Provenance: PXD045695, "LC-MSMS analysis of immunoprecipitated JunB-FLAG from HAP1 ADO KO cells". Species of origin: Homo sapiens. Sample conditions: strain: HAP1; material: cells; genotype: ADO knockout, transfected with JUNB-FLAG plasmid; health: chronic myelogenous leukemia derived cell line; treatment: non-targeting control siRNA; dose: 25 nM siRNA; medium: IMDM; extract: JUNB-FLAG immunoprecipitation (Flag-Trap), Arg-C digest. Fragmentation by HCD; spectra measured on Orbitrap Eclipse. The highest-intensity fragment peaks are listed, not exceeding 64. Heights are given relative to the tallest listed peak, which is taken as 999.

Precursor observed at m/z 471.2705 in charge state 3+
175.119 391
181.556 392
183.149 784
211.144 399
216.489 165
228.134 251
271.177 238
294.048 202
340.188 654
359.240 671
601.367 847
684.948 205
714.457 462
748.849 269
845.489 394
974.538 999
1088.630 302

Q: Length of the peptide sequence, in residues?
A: 13 residues in total.

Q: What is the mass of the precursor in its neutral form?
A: Taking the proton mass 1.00728 off the m/z and then multiplying by 3 gives 1410.790 Da.

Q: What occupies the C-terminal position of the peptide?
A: That is arginine (R).

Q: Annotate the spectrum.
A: y1 at 175.119, int(PL-28) at 183.149, int(PL) at 211.144, b3 at 228.134, y2-17 at 271.177, int(PLE) at 340.188, y3 at 359.240, y5 at 601.367, y6 at 714.457, y7 at 845.489, y8 at 974.538

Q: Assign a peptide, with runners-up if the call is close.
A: {"GAVPLEMLEIALR": "high"}